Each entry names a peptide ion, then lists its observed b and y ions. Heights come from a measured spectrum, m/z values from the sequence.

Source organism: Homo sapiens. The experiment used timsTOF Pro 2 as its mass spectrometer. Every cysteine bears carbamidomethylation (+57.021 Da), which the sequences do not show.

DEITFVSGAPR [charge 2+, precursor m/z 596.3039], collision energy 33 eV
245.077|251 "b2"
358.161|356 "b3"
400.230|336 "y4"
459.209|265 "b4"
487.262|744 "y5"
586.331|442 "y6"
606.277|311 "b5"
733.399|641 "y7"
834.447|1000 "y8"
920.436|208 "b9"
947.531|299 "y9"

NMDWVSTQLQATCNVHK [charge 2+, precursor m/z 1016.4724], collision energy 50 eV
284.172|936 "y2"
361.118|1000 "b3"
547.197|671 "b4"
646.265|352 "b5"
657.314|452 "y5"
733.297|311 "b6"
758.361|416 "y6"
829.398|210 "y7"
957.457|370 "y8"
1070.541|397 "y9"
1198.600|384 "y10"
1203.546|256 "b10"
1274.583|215 "b11"
1299.647|530 "y11"
1386.679|178 "y12"
1485.748|301 "y13"

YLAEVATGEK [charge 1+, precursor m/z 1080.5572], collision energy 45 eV
333.177|583 "y3"
348.192|1000 "b3"
434.225|741 "y4"
477.234|671 "b4"
505.262|449 "y5"
604.330|791 "y6"
748.388|633 "b7"
804.410|374 "y8"
805.409|557 "b8"
934.452|563 "b9"

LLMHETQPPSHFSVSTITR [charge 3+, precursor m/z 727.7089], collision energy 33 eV
490.298|283 "y4"
616.325|399 "y11++"
624.317|416 "b5"
636.314|309 "b11++"
664.852|1000 "y12++"
676.399|245 "y6"
725.365|365 "b6"
763.431|395 "y7"
779.405|906 "y14++"
843.926|523 "y15++"
853.424|245 "b7"
910.499|416 "y8"
1134.561|369 "b10"
1456.754|438 "y13"

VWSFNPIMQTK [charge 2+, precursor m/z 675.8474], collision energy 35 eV
507.260|1000 "y4"
717.396|920 "y6"
731.351|929 "b6"
831.439|956 "y7"
975.476|734 "b8"
978.508|885 "y8"
1065.540|398 "y9"
1251.619|451 "y10"

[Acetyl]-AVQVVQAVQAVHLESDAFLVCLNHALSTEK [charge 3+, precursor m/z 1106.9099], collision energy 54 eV
213.123|1000 "b2"
341.182|181 "b3"
440.250|625 "b4"
738.414|350 "b7"
1012.542|162 "y9"
1172.573|319 "y10"

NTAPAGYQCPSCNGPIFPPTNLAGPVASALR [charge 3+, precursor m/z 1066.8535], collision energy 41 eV
287.135|519 "b3"
455.225|576 "b5"
512.246|262 "b6"
675.310|428 "b7"
682.388|1000 "y14++"
713.430|233 "y7"
755.922|538 "y15++"
770.452|271 "y8"
803.368|200 "b8"
841.489|295 "y9"
963.399|510 "b9"
1068.616|195 "y11"
1307.514|167 "b12"
1363.769|310 "y14"
1421.557|300 "b13"
1456.713|90 "y28++"
1688.716|48 "b16"

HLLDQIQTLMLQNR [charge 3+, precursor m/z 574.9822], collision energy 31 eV
251.150|516 "b2"
289.162|770 "y2"
364.234|615 "b3"
417.220|863 "y3"
475.259|559 "b8++"
479.261|584 "b4"
530.305|727 "y4"
607.320|584 "b5"
661.345|988 "y5"
720.404|745 "b6"
774.429|478 "y6"
848.462|298 "b7"
875.477|1000 "y7"
949.510|242 "b8"
1003.535|491 "y8"

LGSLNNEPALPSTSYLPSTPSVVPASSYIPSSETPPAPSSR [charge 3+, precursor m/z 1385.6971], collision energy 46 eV
446.236|595 "y4"
485.272|714 "b5"
606.796|762 "y12++"
614.326|571 "y6"
663.338|857 "y13++"
711.378|583 "y7"
728.357|530 "b7"
812.426|482 "y8"
896.447|560 "b9"
915.947|1000 "y18++"
965.481|167 "y19++"
1009.531|351 "b10"
1028.501|315 "y10"
1107.058|744 "y22++"
1193.616|54 "b12"
1212.585|905 "y12"
1249.624|399 "y25++"
1381.696|631 "b14"
1387.698|238 "y27++"
1573.780|768 "y31++"

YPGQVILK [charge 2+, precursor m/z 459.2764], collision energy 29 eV
260.197|426 "y2"
472.349|320 "y4"
545.272|415 "b5"
600.408|447 "y5"
657.429|1000 "y6"
754.482|527 "y7"

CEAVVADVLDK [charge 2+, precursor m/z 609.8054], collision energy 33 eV
262.140|421 "y2"
290.081|614 "b2"
361.118|1000 "b3"
375.224|424 "y3"
460.186|343 "b4"
474.292|190 "y4"
589.319|321 "y5"
630.292|218 "b6"
660.356|639 "y6"
745.319|287 "b7"
759.425|813 "y7"
844.387|371 "b8"
858.493|215 "y8"
929.530|492 "y9"
1058.573|212 "y10"